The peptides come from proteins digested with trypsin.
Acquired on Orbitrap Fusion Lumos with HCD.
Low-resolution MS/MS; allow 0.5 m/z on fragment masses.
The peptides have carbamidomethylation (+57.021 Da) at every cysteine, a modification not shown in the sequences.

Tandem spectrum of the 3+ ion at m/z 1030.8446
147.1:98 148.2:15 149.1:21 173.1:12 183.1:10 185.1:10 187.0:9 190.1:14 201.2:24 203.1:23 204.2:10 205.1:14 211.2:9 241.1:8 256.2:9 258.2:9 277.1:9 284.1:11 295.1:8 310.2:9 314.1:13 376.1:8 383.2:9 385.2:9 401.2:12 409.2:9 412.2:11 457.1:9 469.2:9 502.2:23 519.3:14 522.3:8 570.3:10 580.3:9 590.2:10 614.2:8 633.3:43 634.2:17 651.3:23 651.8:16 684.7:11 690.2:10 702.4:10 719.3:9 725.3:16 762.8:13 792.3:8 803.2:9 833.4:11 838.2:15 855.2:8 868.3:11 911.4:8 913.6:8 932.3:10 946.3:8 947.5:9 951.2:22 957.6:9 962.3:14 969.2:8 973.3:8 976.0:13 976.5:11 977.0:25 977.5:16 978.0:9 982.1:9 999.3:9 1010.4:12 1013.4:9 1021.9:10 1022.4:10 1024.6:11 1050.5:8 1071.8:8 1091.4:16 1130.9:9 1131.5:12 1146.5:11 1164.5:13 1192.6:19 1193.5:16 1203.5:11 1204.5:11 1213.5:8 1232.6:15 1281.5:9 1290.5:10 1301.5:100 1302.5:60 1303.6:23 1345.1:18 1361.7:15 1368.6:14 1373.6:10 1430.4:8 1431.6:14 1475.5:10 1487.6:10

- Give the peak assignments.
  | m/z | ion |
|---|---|
| 147.1 | y1 |
| 633.3 | y5 |
| 833.4 | y7 |
| 962.3 | y8 |
| 1091.4 | y9 |
| 1204.5 | y10 |
| 1301.5 | y11 |
| 1487.6 | y13 |
| 201.2 | b2 |
| 314.1 | b3 |
| 401.2 | b4 |
| 702.4 | b7 |
| 1192.6 | b11 |
| 258.2 | y2-NH3 |
| 183.1 | b2-H2O |
| 383.2 | b4-H2O |
| 173.1 | a2 |
| 634.2 | y5 13C |
| 1193.5 | b11 13C |
| 1302.5 | y11 13C |

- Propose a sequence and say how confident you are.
  * TVISPGFTEIM(ox)PWQSVPLEESLPTCQK (confidence 99%)

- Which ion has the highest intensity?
  Peak at m/z 1301.5, assigned y11: the last 11 residues (PLEESLPTCQK), charge 1+.

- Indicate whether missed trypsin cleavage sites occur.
  There are none.

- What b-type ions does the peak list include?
  b2, b3, b4, b7 and b11.

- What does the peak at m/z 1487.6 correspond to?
  Ion y13 is the peak at m/z 1487.6: the last 13 residues (SVPLEESLPTCQK), charge 1+.